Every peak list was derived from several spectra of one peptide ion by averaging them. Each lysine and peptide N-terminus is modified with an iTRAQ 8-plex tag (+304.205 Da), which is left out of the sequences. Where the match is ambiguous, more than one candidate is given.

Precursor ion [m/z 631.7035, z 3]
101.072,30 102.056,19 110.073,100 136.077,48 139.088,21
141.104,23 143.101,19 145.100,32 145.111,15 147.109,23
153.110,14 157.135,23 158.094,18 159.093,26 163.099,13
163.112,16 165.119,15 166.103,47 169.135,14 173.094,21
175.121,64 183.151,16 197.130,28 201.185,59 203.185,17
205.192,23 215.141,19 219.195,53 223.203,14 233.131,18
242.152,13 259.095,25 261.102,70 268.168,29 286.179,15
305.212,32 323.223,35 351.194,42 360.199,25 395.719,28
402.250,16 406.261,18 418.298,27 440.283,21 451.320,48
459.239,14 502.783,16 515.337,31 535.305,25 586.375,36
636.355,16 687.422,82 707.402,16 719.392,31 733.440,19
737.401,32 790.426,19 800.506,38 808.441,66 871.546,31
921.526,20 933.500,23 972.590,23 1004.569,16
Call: TETTALTAITALQVR, confident
Molecular formula: C75[13C]7H145N22[15N]O27; Explained intensity: 38%; Cleavages seen: 13 of 14; Protein's organism: Escherichia coli; Residues whose order the peaks leave open: Q13-V14
Ion assignments: 101.072 Q immonium | 102.056 E immonium | 158.094 y1-17 | 175.121 y1 | 268.168 int. TAL-18 | 286.179 int. TAL | 305.212 intact tag | 402.250 y3 | 406.261 b1 | 515.337 y4 | 535.305 b2 | 586.375 y5 | 636.355 b3 | 687.422 y6 | 719.392 b4-18 | 737.401 b4 | 790.426 b5-18 | 800.506 y7 | 808.441 b5 | 871.546 y8 | 921.526 b6 | 972.590 y9 | 1004.569 b7-18

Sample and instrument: Species: Escherichia coli. The experiment used HCD for fragmentation.